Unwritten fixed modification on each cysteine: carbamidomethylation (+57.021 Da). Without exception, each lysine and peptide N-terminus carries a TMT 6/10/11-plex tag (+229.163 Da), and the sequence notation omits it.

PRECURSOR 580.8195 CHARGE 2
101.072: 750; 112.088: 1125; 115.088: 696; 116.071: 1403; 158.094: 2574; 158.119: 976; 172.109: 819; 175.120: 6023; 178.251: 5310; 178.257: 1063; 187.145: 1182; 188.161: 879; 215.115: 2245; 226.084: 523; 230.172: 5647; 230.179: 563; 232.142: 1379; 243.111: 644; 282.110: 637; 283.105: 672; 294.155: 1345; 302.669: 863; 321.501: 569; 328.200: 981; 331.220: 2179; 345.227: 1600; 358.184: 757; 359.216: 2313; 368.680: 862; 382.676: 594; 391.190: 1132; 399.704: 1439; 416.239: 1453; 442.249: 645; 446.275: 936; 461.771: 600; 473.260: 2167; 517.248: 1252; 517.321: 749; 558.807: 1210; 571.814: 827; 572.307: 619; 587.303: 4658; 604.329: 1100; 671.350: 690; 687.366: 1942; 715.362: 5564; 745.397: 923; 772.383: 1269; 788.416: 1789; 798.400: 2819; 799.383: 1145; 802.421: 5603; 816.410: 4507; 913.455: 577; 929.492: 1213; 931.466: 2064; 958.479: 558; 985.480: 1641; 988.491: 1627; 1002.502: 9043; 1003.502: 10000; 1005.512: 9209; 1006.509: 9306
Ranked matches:
1. EGGNQTIGR, probability 0.99
Mods: only the fixed ones | Elemental formula: C44[13C]4H82N15[15N]O17 | Share of listed intensity explained: 46% | Bond coverage: 8 of 8 | Species: Desulfitobacterium hafniense | Precursor neutral mass: 1159.624 Da
Fragment assignments:
101.072: 750 (Imm-Q); 112.088: 1125 (Imm-R-17); 115.088: 696 (none); 116.071: 1403 (none); 158.094: 2574 (y1-17); 158.119: 976 (none); 172.109: 819 (none); 175.120: 6023 (y1); 178.251: 5310 (none); 178.257: 1063 (none); 187.145: 1182 (none); 188.161: 879 (none); 215.115: 2245 (y2-17); 226.084: 523 (none); 230.172: 5647 (tag ion); 230.179: 563 (none); 232.142: 1379 (y2); 243.111: 644 (none); 282.110: 637 (none); 283.105: 672 (none); 294.155: 1345 (none); 302.669: 863 (none); 321.501: 569 (none); 328.200: 981 (y3-17); 331.220: 2179 (a1); 345.227: 1600 (y3); 358.184: 757 (none); 359.216: 2313 (b1); 368.680: 862 (none); 382.676: 594 (none); 391.190: 1132 (none); 399.704: 1439 (none); 416.239: 1453 (b2); 442.249: 645 (none); 446.275: 936 (y4); 461.771: 600 (none); 473.260: 2167 (b3); 517.248: 1252 (none); 517.321: 749 (none); 558.807: 1210 (none); 571.814: 827 (parent-18^2+); 572.307: 619 (parent-17^2+); 587.303: 4658 (b4); 604.329: 1100 (none); 671.350: 690 (y6-17); 687.366: 1942 (a5); 715.362: 5564 (b5); 745.397: 923 (y7); 772.383: 1269 (none); 788.416: 1789 (a6); 798.400: 2819 (b6-18); 799.383: 1145 (b6-17); 802.421: 5603 (y8); 816.410: 4507 (b6); 913.455: 577 (none); 929.492: 1213 (b7); 931.466: 2064 (none); 958.479: 558 (none); 985.480: 1641 (none); 988.491: 1627 (none); 1002.502: 9043 (none); 1003.502: 10000 (none); 1005.512: 9209 (none); 1006.509: 9306 (none)

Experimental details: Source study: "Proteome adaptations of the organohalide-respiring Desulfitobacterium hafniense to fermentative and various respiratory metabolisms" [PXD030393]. The biological source of the sample is Desulfitobacterium hafniense DCB-2. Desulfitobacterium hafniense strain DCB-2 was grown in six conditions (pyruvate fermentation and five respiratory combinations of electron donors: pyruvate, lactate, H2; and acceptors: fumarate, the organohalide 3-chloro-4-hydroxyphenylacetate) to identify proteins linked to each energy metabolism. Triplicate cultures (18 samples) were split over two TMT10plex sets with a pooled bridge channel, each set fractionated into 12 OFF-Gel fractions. The sample: strain: DCB-2; material: cells; extract: OFF-Gel peptide fraction; fraction: 02. Protease for the digest: trypsin. The spectra come from Orbitrap Fusion Lumos, and fragmentation was by HCD.